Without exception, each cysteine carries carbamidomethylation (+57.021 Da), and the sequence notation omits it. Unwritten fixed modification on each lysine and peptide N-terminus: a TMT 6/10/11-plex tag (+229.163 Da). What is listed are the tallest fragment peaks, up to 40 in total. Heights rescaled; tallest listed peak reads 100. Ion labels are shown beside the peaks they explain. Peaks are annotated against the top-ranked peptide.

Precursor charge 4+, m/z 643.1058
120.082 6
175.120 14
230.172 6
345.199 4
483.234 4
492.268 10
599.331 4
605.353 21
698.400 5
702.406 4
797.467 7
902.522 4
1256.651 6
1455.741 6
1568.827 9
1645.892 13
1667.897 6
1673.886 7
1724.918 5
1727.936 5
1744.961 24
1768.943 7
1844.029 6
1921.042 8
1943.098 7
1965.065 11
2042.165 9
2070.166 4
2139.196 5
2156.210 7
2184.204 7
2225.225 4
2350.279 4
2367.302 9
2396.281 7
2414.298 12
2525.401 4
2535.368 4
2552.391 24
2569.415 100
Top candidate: unassigned

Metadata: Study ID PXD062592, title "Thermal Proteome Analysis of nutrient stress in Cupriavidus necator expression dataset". The sample analysed here came from Cupriavidus necator H16. Digestion protease: trypsin. Recorded on Q Exactive. The peak lists were processed by MaxQuant, which moves fragments of known charge to their 1+ m/z.